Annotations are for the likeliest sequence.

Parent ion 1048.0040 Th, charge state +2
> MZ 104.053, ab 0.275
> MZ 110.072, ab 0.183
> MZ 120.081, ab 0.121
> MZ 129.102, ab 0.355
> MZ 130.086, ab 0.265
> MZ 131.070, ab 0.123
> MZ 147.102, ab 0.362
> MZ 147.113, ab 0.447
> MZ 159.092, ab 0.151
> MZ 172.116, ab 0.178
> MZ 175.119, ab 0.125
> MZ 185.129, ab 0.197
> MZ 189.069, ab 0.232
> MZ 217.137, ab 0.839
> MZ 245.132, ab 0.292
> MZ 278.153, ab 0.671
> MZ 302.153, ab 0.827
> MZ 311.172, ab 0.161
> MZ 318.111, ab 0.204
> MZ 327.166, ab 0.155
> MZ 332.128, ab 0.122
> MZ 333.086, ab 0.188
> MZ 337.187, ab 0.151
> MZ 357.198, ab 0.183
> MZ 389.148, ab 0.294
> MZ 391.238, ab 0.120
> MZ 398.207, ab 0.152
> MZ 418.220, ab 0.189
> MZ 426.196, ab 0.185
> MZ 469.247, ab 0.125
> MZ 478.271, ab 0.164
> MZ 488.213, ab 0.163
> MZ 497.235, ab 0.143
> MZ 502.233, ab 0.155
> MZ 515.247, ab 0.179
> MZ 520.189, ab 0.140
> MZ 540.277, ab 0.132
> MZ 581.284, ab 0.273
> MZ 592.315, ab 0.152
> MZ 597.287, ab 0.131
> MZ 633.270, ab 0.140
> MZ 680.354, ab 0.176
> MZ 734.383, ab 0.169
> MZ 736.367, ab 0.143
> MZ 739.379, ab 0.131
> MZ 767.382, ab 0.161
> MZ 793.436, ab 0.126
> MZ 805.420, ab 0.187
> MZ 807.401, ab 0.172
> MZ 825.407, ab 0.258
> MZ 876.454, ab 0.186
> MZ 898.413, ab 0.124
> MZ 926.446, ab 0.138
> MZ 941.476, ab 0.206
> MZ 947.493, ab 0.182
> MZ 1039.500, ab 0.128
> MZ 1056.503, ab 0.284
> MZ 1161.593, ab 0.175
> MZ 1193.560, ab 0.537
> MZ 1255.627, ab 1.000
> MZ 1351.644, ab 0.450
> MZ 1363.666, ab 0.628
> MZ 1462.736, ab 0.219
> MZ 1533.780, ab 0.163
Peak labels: [(147.113, "y1 +K"), (278.153, "y2 +M"), (391.238, "y3 +I"), (478.271, "y4 +S"), (592.315, "y5 +N"), (739.379, "y6 +F"), (941.476, "y8 +TT"), (1056.503, "y9 +D"), (1193.560, "y10 +H"), (597.287, "y10++"), (1363.666, "y12 +GI"), (1462.736, "y13 +V"), (1533.780, "y14 +A"), (767.382, "y14++"), (245.132, "b2 +MI"), (302.153, "b3 +G"), (633.270, "b6 +MEA"), (1039.500, "b10"), (129.102, "y1-H2O"), (130.086, "y1-NH3"), (217.137, "a2"), (189.069, "int GM"), (318.111, "int GME"), (332.128, "int MEA"), (389.148, "int GMEA"), (104.053, "imm M"), (110.072, "imm H"), (120.081, "imm F")]
What it could be:
* MIGMEAVGIHDTTFNSIMK (99%)
Formula: C90H147N23O28S3 | Theoretical neutral mass: 2093.9948 Da | Intensity explained: 53% | Backbone bonds with an ion: 14 of 18 | Protein's organism: Chlamydomonas reinhardtii | Neutral mass: 2093.993 Da | Cleavage: one end was not made by the enzyme | Order not shown by the fragments: M1-I2, M4-E5, G8-I9

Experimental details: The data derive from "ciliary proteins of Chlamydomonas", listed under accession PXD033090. Origin (species): Chlamydomonas reinhardtii. Recorded for this sample: strain: 21gr (CC-1690, mt+); genotype: wild type; material: cilia. Protease used: trypsin. Spectra from Q Exactive HF, fragmentation method HCD.